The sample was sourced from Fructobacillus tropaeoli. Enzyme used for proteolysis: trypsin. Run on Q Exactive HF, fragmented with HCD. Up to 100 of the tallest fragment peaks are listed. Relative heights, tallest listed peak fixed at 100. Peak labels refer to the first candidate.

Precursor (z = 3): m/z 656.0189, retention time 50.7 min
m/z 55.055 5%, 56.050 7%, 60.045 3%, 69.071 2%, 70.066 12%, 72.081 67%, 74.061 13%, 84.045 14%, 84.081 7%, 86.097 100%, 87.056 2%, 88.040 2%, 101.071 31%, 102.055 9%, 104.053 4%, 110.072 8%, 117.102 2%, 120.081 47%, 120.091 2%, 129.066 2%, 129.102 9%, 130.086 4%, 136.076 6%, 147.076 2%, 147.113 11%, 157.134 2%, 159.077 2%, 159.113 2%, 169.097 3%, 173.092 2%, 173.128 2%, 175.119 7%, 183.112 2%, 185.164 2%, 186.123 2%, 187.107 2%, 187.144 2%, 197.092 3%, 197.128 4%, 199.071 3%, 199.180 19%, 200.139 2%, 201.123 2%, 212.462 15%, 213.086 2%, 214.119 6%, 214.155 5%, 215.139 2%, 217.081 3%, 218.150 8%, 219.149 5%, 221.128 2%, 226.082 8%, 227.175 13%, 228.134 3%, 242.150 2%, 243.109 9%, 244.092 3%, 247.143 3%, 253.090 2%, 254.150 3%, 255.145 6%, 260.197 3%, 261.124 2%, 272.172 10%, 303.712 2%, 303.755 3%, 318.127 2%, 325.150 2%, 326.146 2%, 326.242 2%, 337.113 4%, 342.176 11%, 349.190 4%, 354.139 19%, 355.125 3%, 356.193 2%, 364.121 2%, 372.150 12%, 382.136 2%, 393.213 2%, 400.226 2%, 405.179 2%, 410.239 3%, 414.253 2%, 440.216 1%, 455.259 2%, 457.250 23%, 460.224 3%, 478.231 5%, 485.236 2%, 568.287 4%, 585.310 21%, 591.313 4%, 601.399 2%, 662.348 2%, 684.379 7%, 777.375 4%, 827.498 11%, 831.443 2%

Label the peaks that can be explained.
y1	175.12
y2	272.17
y3	400.23
y4	457.25
y5	585.31
y6	684.38
y7	831.44
b2	227.18
b3	326.24
y2-NH3	255.15
y5-NH3	568.29
a2	199.18
internal LT-CO	187.14
internal LT-H2O	197.13
internal VQ-CO	200.14
internal LT	215.14
internal FV-CO	219.15
internal VQ	228.13
internal FV	247.14
internal DHE	382.14
immonium P	70.07
immonium V	72.08
immonium T	74.06
immonium E-H2O	84.05
immonium L/I	86.10
immonium D	88.04
immonium Q	101.07
immonium E	102.06
immonium H	110.07
immonium F	120.08

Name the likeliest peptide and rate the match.
1. ILVVDHEDLTFVQGQPR: 0.99
Likely also present: VNQIGTLSETM(ox)DAIEMAK/3 at m/z 656.32, with y1 147.11, b2 214.12, y2 218.15, b3 342.18, y3 349.19, b4 455.26, y4 478.23, y5 591.31